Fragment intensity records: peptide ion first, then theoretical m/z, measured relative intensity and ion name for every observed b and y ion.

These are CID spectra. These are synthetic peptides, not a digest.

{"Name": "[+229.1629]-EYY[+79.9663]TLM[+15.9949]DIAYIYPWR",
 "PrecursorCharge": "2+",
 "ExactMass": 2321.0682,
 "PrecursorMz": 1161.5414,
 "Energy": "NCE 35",
 "ions": {"359.213": [10, "b1"], "361.198": [1, "y2"], "458.251": [26, "y3"], "484.753": [1, "y7++"], "522.276": [7, "b2"], "541.295": [2, "y8++"], "598.809": [4, "y9++"], "621.314": [61, "y4"], "672.326": [2, "y10++"], "728.868": [2, "y11++"], "734.398": [19, "y5"], "765.306": [9, "b3"], "779.392": [1, "y12++"], "866.353": [9, "b4"], "897.462": [28, "y6"], "900.907": [9, "y13++"], "968.499": [31, "y7"], "979.438": [14, "b5"], "982.439": [3, "y14++"], "1081.583": [100, "y8"], "1126.473": [23, "b6"], "1196.610": [12, "y9"], "1241.500": [37, "b7"], "1343.645": [7, "y10"], "1354.584": [19, "b8"], "1425.621": [19, "b9"], "1456.729": [3, "y11"], "1557.777": [6, "y12"], "1588.684": [13, "b10"], "1701.768": [21, "b11"], "1800.807": [10, "y13"], "1864.832": [12, "b12"], "1963.870": [6, "y14"]}}

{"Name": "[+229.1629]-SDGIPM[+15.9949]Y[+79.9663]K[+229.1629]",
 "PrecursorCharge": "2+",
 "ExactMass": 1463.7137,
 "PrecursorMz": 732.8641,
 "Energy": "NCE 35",
 "ions": {"317.202": [5, "b1"], "376.276": [4, "y1"], "432.229": [79, "b2"], "489.251": [18, "b3"], "574.767": [28, "y7++"], "602.335": [100, "b4"], "619.305": [4, "y2"], "699.387": [3, "b5"], "766.341": [2, "y3"], "846.423": [4, "b6"], "863.394": [89, "y4"], "976.478": [4, "y5"], "1033.499": [51, "y6"], "1089.453": [1, "b7"], "1148.526": [3, "y7"]}}

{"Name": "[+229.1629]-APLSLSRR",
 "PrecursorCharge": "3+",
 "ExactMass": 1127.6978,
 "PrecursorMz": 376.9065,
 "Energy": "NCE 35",
 "ions": {"166.114": [1, "y2++"], "175.119": [42, "y1"], "209.630": [5, "y3++"], "266.172": [20, "y4++"], "301.207": [66, "b1"], "309.688": [18, "y5++"], "331.220": [6, "y2"], "366.230": [13, "y6++"], "398.260": [12, "b2"], "414.756": [40, "y7++"], "418.252": [19, "y3"], "477.800": [100, "b7++"], "511.344": [37, "b3"], "531.336": [7, "y4"], "598.376": [37, "b4"], "618.368": [6, "y5"], "711.460": [5, "b5"], "798.492": [3, "b6"]}}

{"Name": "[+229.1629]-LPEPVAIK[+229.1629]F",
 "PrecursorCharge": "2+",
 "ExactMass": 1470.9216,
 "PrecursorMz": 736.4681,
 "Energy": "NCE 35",
 "ions": {"343.254": [40, "b1"], "452.297": [4, "y6++"], "523.344": [11, "y2"], "565.345": [2, "y8++"], "569.350": [19, "b3"], "636.428": [7, "y3"], "653.929": [22, "b8++"], "707.465": [10, "y4"], "765.471": [3, "b5"], "836.508": [4, "b6"], "903.586": [34, "y6"], "949.592": [5, "b7"], "1032.629": [2, "y7"], "1129.682": [100, "y8"]}}